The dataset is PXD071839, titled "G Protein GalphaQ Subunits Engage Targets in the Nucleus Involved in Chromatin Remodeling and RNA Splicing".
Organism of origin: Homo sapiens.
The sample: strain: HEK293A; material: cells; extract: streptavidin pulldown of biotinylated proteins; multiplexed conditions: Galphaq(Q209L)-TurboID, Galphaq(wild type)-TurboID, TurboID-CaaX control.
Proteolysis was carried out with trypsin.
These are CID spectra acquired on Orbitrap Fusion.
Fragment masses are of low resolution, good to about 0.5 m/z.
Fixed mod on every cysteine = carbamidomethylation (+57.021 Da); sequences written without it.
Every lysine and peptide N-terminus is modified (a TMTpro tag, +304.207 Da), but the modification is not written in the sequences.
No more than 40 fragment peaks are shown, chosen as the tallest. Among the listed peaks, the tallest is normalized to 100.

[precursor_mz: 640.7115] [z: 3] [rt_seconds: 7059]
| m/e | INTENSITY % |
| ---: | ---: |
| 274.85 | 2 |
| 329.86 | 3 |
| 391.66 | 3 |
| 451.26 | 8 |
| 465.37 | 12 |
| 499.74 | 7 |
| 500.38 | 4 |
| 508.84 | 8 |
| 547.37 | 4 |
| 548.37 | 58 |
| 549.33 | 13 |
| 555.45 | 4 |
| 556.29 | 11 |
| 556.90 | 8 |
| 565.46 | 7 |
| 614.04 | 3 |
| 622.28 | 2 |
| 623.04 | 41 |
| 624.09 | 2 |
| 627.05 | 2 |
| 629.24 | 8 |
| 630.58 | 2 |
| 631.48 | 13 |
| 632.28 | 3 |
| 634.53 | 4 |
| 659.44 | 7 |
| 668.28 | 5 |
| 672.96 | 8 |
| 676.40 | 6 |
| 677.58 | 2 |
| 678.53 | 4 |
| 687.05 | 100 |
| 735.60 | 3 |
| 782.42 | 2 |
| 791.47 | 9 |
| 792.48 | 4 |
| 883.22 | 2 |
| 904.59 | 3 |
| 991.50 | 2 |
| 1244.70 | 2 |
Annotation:
m/z 451.26: y1
m/z 548.37: y2
m/z 274.85: y2++
m/z 676.40: y3
m/z 791.47: y4
m/z 904.59: y5
m/z 991.50: y6
m/z 627.05: y8++
m/z 555.45: b2
m/z 782.42: b4
m/z 391.66: b4++
m/z 465.37: b5++
m/z 508.84: b6++
m/z 565.46: b7++
m/z 1244.70: b8
m/z 623.04: b8++
m/z 687.05: b9++
m/z 735.60: b10++
m/z 659.44: y3-NH3
m/z 499.74: b6-H2O++
m/z 556.29: b7-H2O++
m/z 549.33: y2 iso1
m/z 677.58: y3 iso1
m/z 792.48: y4 iso1
Candidate: IHINFSLDQPK
Est. probability: 0.99
Chemical formula: C76[13C]14H144N18[15N]4O23
Bond coverage: 9 of 10
Measured neutral mass: 1919.113 Da
Residues whose order the peaks leave open: I1-H2